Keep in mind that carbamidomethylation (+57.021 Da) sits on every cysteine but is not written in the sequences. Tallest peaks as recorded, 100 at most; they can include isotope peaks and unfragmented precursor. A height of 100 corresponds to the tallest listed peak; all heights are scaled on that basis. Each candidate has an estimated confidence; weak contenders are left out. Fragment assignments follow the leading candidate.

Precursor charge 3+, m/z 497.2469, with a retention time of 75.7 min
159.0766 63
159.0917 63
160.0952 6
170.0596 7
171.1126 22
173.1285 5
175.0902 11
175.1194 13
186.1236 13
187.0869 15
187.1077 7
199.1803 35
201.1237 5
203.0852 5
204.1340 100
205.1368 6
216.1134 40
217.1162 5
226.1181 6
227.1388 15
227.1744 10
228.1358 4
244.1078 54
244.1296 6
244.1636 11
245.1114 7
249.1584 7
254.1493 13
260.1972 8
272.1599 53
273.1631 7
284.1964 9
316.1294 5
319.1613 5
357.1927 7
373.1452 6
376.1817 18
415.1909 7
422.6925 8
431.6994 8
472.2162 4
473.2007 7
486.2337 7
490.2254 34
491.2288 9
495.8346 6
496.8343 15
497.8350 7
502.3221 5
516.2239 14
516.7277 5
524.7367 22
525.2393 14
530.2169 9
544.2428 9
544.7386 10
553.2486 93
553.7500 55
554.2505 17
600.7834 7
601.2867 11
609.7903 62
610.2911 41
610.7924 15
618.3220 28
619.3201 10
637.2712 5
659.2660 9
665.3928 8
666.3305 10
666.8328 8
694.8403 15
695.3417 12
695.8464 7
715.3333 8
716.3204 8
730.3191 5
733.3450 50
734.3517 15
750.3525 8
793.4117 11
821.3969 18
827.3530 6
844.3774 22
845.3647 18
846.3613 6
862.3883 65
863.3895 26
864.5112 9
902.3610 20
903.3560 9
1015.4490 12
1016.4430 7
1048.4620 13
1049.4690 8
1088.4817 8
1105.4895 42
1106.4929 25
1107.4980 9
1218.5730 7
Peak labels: 204.1340 (y2), 553.2486 (y10²⁺), 862.3883 (y8), 159.0917 (imm(W)), 159.0766 (b2), 609.7903 (y11²⁺), 553.7500 (y10²⁺ M+1), 244.1078 (GW internal), 272.1599 (b3), 733.3450 (y7), 1105.4895 (y10), 610.2911 (y11²⁺ M+1), 216.1134 (GW-CO internal), 199.1803 (LL-CO internal), 490.2254 (y5), 618.3220 (y6), 863.3895 (y8 M+1), 1106.4929 (y10 M+1), 524.7367 (y9²⁺), 171.1126 (GL internal), 844.3774 (y8-H2O), 845.3647 (y8-NH3), 376.1817 (y4), 554.2505 (y10²⁺ M+2), 734.3517 (y7 M+1), 694.8403 (y13²⁺), 610.7924 (y11²⁺ M+2), 516.2239 (y9-NH3²⁺), 525.2393 (y9²⁺ M+1), 186.1236 (y2-H2O), 254.1493 (b3-H2O), 1048.4620 (y9), 695.3417 (y13²⁺ M+1), 601.2867 (y6-NH3), 244.1636 (a3), 619.3201 (y6 M+1), 544.7386 (y10-NH3²⁺), 666.3305 (y12²⁺), 227.1744 (LL internal), 544.2428 (y10-H2O²⁺), 491.2288 (y5 M+1), 284.1964 (GLL internal), 1107.4980 (y10 M+2), 431.6994 (y8²⁺), 422.6925 (y8-H2O²⁺), 716.3204 (y7-NH3), 666.8328 (y12²⁺ M+1), 715.3333 (y7-H2O), 1049.4690 (y9 M+1), 486.2337 (LGWE internal), 357.1927 (LGW internal), 415.1909 (DKNG internal), 695.8464 (y13²⁺ M+2), 473.2007 (y5-NH3), 245.1114 (GW internal M+1), 1218.5730 (y11), 187.1077 (y2-NH3), 273.1631 (b3 M+1), 600.7834 (y11-H2O²⁺), 205.1368 (y2 M+1), 160.0952 (imm(W) M+1), 846.3613 (y8-NH3 M+1), 244.1296 (DK internal), 319.1613 (y3), 217.1162 (GW-CO internal M+1), 516.7277 (y9-NH3²⁺ M+1), 316.1294 (WE internal), 472.2162 (y5-H2O)
Sequence: TGLLGWEDKNGDGK
Certainty: 0.99
Calculated mass: 1488.7209 Da | Precursor mass error: -1.3 ppm | Intensity explained: 84% | Cleavages seen: 12 of 13 | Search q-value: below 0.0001 | Protein: Sodium/solute symporter family protein (SPO1810, Q5LSF8) | Species: Ruegeria pomeroyi | Precursor neutral mass: 1488.719 Da

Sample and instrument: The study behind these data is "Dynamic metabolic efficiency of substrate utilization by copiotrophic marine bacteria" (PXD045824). Species in the dataset: Alteromonas macleodii and Ruegeria pomeroyi DSS-3. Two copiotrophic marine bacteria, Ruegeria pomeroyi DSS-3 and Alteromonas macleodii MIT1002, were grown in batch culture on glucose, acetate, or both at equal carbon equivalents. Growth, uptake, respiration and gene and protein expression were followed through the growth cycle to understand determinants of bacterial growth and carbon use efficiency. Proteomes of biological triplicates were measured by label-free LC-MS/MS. Sample details: strain: DSS-3; material: cells; medium: acetate. Digestion protease: trypsin. Instrument | Orbitrap Fusion.